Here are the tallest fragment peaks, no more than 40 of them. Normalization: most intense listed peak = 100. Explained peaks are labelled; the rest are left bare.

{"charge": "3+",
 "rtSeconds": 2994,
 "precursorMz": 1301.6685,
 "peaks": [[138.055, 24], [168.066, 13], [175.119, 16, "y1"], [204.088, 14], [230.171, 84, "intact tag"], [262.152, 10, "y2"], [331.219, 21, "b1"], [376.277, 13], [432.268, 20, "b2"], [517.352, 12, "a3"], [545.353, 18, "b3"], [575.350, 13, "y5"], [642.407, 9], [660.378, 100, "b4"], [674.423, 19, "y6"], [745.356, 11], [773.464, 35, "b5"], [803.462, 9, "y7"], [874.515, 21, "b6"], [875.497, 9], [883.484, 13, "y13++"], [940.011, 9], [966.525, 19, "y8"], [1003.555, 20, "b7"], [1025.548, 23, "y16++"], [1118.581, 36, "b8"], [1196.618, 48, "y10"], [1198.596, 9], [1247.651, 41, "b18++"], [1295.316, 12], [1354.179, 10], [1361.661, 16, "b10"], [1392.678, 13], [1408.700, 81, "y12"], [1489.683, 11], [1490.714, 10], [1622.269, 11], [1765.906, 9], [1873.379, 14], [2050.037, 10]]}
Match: (tmt)-TTIDLTEDENQYSIGNLK(tmt)PDTEYEVSLISR picked at isotope +1 (0.40); (tmt)-TTIDLTEDENQYSIGN(deam)LK(tmt)PDTEYEVSLISR (0.15); (tmt)-TTIDLTEDENQ(deam)YSIGNLK(tmt)PDTEYEVSLISR (0.15); (tmt)-TTIDLTEDEN(deam)QYSIGNLK(tmt)PDTEYEVSLISR (0.15)
Protein match: Tenascin (TNC, P24821); Taxon: Homo sapiens; Neutral mass: 3901.984 Da (M+1 peak)

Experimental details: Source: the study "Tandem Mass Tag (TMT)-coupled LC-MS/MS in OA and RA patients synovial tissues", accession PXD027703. Source species: Homo sapiens. Sample details: run type: fraction series; material: synovial tissue; mixed groups: rheumatoid arthritis pools and osteoarthritis pools; extract: high pH reversed-phase peptide fraction. enzyme=trypsin. Fragmentation by HCD; spectra measured on Q Exactive.